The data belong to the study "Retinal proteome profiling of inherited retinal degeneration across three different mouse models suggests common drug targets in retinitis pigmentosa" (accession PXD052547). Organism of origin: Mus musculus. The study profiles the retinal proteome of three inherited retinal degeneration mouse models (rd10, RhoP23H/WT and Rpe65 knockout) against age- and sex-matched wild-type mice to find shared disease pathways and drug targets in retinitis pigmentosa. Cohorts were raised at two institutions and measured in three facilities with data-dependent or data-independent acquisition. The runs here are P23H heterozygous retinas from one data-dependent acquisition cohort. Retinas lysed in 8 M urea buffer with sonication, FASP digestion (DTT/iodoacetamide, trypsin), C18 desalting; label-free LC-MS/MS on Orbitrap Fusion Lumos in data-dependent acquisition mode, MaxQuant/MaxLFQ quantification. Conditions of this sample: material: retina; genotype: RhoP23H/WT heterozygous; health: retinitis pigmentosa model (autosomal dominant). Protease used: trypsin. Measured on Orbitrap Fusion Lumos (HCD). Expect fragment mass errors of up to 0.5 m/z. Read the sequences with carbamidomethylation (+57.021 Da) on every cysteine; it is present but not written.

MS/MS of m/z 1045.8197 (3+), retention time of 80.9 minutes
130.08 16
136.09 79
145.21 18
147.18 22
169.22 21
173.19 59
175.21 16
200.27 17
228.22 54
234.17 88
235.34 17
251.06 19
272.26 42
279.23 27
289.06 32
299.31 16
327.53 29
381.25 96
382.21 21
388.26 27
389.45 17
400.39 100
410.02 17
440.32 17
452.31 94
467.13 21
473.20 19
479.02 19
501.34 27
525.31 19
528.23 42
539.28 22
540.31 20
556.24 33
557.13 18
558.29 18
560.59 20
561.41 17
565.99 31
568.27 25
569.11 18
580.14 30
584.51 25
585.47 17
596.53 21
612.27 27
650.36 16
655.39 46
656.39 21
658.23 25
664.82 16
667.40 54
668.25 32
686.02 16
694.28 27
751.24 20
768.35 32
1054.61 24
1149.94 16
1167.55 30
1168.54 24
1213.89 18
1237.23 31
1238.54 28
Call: TAVQPAVCQVIGMYDYTAQN[Deamidated]DDELAFSK, weak or TAVQPAVCQVIGMYDYTAQNDDELAFSK at M+1, very weak or TAVQPAVCQVIGMYDYTAQ[Deamidated]NDDELAFSK, very weak
Species: Mus musculus
Ion assignments, assuming the first: 147.18 -> y1 | 234.17 -> y2 | 381.25 -> y3 | 452.31 -> y4 | 694.28 -> y6 | 1167.55 -> y10 | 1238.54 -> y11 | 173.19 -> b2 | 272.26 -> b3 | 400.39 -> b4 | 568.27 -> b6 | 667.40 -> b7 | 1054.61 -> b10 | 130.08 -> y1-17 | 650.36 -> b7-17 | 145.21 -> a2 | 584.51 -> y10^2 or b11^2 | 136.09 -> Y immonium | 1168.54 -> y10+i